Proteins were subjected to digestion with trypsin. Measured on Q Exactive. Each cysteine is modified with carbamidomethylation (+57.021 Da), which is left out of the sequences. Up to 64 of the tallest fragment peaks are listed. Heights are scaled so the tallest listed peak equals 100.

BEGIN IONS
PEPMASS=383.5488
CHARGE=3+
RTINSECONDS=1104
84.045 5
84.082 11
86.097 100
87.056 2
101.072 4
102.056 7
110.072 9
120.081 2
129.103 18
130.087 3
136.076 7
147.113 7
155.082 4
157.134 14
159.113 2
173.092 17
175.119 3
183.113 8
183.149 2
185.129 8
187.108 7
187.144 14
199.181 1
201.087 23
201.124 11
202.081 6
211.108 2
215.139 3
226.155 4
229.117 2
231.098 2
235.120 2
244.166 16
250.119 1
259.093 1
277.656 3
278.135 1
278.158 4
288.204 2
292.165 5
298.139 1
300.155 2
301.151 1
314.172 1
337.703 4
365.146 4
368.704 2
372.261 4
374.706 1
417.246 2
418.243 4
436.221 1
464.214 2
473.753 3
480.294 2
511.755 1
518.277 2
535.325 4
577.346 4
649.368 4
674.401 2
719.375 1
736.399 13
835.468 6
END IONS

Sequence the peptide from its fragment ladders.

Precursor record: m/z 383.5488 | charge 3+ | neutral mass 1147.625 Da.

y series, C-terminal residue first, counted from water plus a proton (19.018):
y1 147.113: +128.095 = K
y2 244.166: +97.053 = P
y3 372.261: +128.095 = K
y4 535.325: +163.064 = Y
y5 649.368: +114.043 = N
y6 736.399: +87.031 = S
y7 835.468: +99.069 = V
Last y ion to MH+: 313.16 = a gap of unknown composition

b series, reading in from the N-terminus, initial value a proton (1.007):
b2 185.129: +184.122 = tentatively A + L/I, order unknown
b3 314.172: +129.043 = E

The steps fix [184.122]EVSNYKPK, where a mass stands for residues that they leave open.

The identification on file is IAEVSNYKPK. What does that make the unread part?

Gap 184.122 -> IA (184.121)
Whole peptide: calculated 1147.624 Da, measured 1147.625.

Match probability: 99%
Marked peaks: y1 = 147.113, y2 = 244.166, y3 = 372.261, y4 = 535.325, y5 = 649.368, y6 = 736.399, y6(2+) = 368.704, y7 = 835.468, y9(2+) = 518.277, b2 = 185.129, b3 = 314.172, y1-H2O = 129.103, y1-NH3 = 130.087, y2-H2O = 226.155, y6-NH3 = 719.375, y8-H2O(2+) = 473.753, a2 = 157.134, internal VS-CO = 159.113, internal AE-CO = 173.092, internal VS = 187.108, internal AE = 201.087, internal EV-CO = 201.124, internal SN = 202.081, internal EV-H2O = 211.108, internal EV = 229.117, internal YK = 292.165, internal AEV = 300.155, internal VSN = 301.151, internal SNY = 365.146, internal VSNY = 464.214, imm(E-H2O) = 84.045, imm(K-NH3) = 84.082, imm(L/I) = 86.097, imm(N) = 87.056, imm(E) = 102.056, imm(Y) = 136.076